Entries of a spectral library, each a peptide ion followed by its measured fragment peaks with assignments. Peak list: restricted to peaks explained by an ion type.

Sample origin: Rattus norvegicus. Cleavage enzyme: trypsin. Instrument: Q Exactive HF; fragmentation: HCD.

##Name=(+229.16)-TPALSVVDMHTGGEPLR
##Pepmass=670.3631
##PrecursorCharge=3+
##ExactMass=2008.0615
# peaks
peak_mz = 104.054 int = 15 id = immonium M; peak_mz = 110.072 int = 100 id = immonium H; peak_mz = 158.093 int = 5 id = y1-NH3
peak_mz = 169.098 int = 9 id = internal PA; peak_mz = 175.119 int = 36 id = y1; peak_mz = 187.107 int = 5 id = internal SV
peak_mz = 230.171 int = 41 id = cleaved tag; peak_mz = 239.115 int = 6 id = internal HT; peak_mz = 269.105 int = 16 id = internal MH
peak_mz = 303.225 int = 5 id = a1; peak_mz = 331.218 int = 27 id = b1; peak_mz = 368.231 int = 8 id = y3-NH3
peak_mz = 385.255 int = 31 id = y3; peak_mz = 424.721 int = 26 id = y8-H2O++; peak_mz = 433.729 int = 19 id = y8++
peak_mz = 490.242 int = 9 id = y9-H2O++; peak_mz = 499.243 int = 8 id = y9++; peak_mz = 499.310 int = 14 id = b3
peak_mz = 571.318 int = 8 id = y5; peak_mz = 612.396 int = 25 id = b4; peak_mz = 628.344 int = 61 id = y6
peak_mz = 640.847 int = 14 id = b10++; peak_mz = 664.360 int = 14 id = p-H2O+++; peak_mz = 681.416 int = 28 id = b5-H2O
peak_mz = 691.370 int = 7 id = b11++; peak_mz = 699.432 int = 47 id = b5; peak_mz = 711.375 int = 10 id = y7-H2O
peak_mz = 729.391 int = 94 id = y7; peak_mz = 780.487 int = 7 id = b6-H2O; peak_mz = 798.490 int = 32 id = b6
peak_mz = 803.912 int = 7 id = b14-H2O++; peak_mz = 812.917 int = 7 id = b14++; peak_mz = 866.447 int = 44 id = y8
peak_mz = 897.563 int = 7 id = b7; peak_mz = 997.485 int = 17 id = y9; peak_mz = 1012.589 int = 67 id = b8
peak_mz = 1112.522 int = 28 id = y10; peak_mz = 1143.631 int = 28 id = b9; peak_mz = 1211.586 int = 14 id = y11
END
How sure: almost certain, 99%